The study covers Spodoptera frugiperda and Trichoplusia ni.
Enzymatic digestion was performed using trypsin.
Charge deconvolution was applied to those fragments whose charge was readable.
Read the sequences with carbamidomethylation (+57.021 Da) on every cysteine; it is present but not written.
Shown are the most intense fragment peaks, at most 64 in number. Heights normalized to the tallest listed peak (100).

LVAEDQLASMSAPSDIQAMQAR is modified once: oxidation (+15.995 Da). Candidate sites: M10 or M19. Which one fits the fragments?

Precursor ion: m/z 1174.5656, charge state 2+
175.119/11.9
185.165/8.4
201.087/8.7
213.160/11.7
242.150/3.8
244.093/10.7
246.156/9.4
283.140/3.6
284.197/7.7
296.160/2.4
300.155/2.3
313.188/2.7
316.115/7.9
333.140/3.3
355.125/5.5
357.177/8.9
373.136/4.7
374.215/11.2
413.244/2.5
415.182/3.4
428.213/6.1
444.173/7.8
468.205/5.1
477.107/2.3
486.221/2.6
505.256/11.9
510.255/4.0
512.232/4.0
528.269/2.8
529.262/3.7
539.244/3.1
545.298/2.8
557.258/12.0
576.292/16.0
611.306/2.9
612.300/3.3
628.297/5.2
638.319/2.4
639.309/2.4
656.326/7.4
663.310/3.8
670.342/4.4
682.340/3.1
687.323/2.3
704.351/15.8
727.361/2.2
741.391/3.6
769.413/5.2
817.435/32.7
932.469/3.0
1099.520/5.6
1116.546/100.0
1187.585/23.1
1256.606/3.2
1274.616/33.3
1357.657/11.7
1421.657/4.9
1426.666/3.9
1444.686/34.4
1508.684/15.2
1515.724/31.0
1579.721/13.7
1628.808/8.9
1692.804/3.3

Ion(s) y7 at 817.435, y10 at 1116.546 and y12 at 1274.616: match for M10, no match for M19. The location is M10: LVAEDQLASM(ox)SAPSDIQAMQAR.

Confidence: almost certain, 99%
Fragment assignments:
175.119	y1
246.156	y2
374.215	y3
505.256	y4
576.292	y5
704.351	y6
817.435	y7
932.469	y8
1116.546	y10
1187.585	y11
1274.616	y12
1421.657	y13
1508.684	y14
1579.721	y15
1692.804	y16
213.160	b2
284.197	b3
413.244	b4
528.269	b5
656.326	b6
769.413	b7
687.323	y6-NH3
1099.520	y10-NH3
1256.606	y12-H2O
1357.657	y13-CH4SO
1444.686	y14-CH4SO
1515.724	y15-CH4SO
1628.808	y16-CH4SO
510.255	b5-H2O
638.319	b6-H2O
185.165	a2
201.087	internal-AE
242.150	internal-QL
244.093	internal-DQ
300.155	internal-VAE
313.188	internal-QLA
316.115	internal-AED
355.125	internal-EDQ-H2O
357.177	internal-DQL
373.136	internal-EDQ
415.182	internal-VAED
428.213	internal-DQLA
444.173	internal-AEDQ
486.221	internal-EDQL
612.300	internal-PSDIQA